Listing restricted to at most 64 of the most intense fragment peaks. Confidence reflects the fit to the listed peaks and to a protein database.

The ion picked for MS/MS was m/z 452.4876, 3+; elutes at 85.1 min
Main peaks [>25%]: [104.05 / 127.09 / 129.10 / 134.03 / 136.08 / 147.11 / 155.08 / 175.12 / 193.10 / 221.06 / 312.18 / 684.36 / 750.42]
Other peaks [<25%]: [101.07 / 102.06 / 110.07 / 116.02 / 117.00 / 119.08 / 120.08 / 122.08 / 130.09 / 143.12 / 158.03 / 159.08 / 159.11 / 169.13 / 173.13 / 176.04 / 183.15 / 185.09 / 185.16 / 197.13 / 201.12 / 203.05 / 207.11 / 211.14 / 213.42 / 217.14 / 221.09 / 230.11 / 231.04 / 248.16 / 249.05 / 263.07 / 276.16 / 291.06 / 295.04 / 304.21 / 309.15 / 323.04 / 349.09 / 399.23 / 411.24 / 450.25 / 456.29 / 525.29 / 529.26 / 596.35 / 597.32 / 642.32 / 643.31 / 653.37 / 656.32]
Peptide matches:
* C(+58.01)SC(+58.01)C(+58.01)EMNVHR	firm
PTMs: carboxymethylation on C1, carboxymethylation on C3 and carboxymethylation on C4 | Precursor mass error: -0.0 ppm | Intensity explained: 26% | Cleavages seen: 6 of 9 | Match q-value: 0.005
Peak annotations: 175.12 is y1+ | 312.18 is y2+ | 411.24 is y3+ | 525.29 is y4+ | 656.32 is y5+ | 249.05 is b2+ | 231.04 is b2-H2O+ | 134.03 is a1+ | 221.06 is a2+ | 102.06 is immonium E | 104.05 is immonium M | 110.07 is immonium H
Probably mixed in: GPPGPPGGLR [z=2] - 155.08 is b2+ | 309.15 is b4+ | 596.35 is y6+ | 653.37 is y7+ | 750.42 is y8+

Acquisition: Organisms in this study: Callithrix jacchus and Mus musculus. Recorded for this sample: health: normal; time: adult; extract: postsynaptic density fraction. The peptides result from digestion with trypsin. The instrument was Q Exactive HF-X, and the fragmentation method was HCD.